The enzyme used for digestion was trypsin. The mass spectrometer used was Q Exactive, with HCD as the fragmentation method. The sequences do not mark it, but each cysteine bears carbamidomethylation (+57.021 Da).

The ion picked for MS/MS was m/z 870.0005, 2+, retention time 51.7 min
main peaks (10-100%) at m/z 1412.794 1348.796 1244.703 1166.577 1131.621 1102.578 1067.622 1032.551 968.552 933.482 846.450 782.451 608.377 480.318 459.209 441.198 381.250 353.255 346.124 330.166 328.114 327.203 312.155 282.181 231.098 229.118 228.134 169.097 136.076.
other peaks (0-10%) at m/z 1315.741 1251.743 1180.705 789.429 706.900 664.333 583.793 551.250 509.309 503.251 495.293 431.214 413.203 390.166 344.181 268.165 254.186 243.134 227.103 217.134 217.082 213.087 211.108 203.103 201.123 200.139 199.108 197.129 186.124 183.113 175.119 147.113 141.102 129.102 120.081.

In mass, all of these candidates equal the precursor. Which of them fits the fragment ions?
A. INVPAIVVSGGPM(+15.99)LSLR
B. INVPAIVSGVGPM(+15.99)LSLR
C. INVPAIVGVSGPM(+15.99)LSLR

A fits best. Matched b and y ions per candidate: 14 for A, 12 for B and 12 for C.

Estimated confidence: 99%
Explained peaks:
y1+: 175.119
a2+: 200.139
b2-NH3+: 211.108
b2+: 228.134
int(VPA): 268.165
int(PAI): 282.181
b3+: 327.203
int(VPAI): 381.250
int(PAIVV): 480.318
b5+: 495.293
b6+: 608.377
y14++: 706.900
y8-CH4SO+: 782.451
y7+: 789.429
y8+: 846.450
y9+: 933.482
y10-CH4SO+: 968.552
y10+: 1032.551
y11-CH4SO+: 1067.622
y11+: 1131.621
y12-CH4SO+: 1180.705
y12+: 1244.703
y13-CH4SO+: 1251.743
y13+: 1315.741
y14-CH4SO+: 1348.796
y14+: 1412.794
Another precursor seems to contribute: LDTEIPEYILM(+15.99)DAAK, 2+, precursor 869.44. Ions: y1+ 147.113, b2+ 229.118, b3+ 330.166, b4+ 459.209, y5+ 551.250, y6+ 664.333, y10+ 1166.577